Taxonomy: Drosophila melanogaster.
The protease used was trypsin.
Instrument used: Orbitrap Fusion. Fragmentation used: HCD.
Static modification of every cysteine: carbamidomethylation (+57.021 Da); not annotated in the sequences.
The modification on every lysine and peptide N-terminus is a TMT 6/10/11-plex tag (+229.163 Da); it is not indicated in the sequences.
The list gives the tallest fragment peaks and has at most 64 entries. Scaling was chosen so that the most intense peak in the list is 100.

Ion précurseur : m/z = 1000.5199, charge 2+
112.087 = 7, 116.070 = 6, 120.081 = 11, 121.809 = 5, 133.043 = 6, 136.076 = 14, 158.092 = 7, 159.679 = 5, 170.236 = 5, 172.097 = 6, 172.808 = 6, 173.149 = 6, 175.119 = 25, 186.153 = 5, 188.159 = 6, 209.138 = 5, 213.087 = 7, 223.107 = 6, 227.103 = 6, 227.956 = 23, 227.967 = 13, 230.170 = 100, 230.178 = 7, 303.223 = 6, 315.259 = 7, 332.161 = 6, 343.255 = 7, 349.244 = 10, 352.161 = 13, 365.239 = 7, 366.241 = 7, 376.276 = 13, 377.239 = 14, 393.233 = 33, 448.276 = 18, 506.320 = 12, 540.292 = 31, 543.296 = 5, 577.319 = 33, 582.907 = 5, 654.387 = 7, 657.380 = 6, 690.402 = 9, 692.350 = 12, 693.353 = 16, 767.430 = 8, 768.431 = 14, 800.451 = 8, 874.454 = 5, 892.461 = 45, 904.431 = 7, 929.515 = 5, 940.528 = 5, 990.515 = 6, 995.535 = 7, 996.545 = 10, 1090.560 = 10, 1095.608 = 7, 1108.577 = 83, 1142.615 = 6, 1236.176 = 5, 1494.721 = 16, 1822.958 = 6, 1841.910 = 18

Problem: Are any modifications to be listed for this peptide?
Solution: No, nothing to report.

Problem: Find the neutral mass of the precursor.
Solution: 1999.025 Da, the result of (m/z minus 1.00728) times 2.

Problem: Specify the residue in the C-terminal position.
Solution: R = arginine.

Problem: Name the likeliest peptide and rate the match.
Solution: FAELSDPTVGVDFFAR
Chance of being right: 99%

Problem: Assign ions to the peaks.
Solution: 112.087: immonium R-NH3 | 120.081: immonium F | 158.092: y1-NH3 | 175.119: y1 | 230.170: tag ion | 349.244: a1 | 377.239: b1 | 448.276: b2 | 540.292: y4 | 577.319: b3 | 690.402: b4 | 874.454: b6-H2O | 892.461: b6 | 1090.560: b8 | 1108.577: y10

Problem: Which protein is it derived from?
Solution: RE37651p (Rab39, Q8SYS5), residues 34 to 49.

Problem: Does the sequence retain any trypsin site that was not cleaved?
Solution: No missed cleavages.

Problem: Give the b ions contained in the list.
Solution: b1, b2, b3, b4, b6 and b8.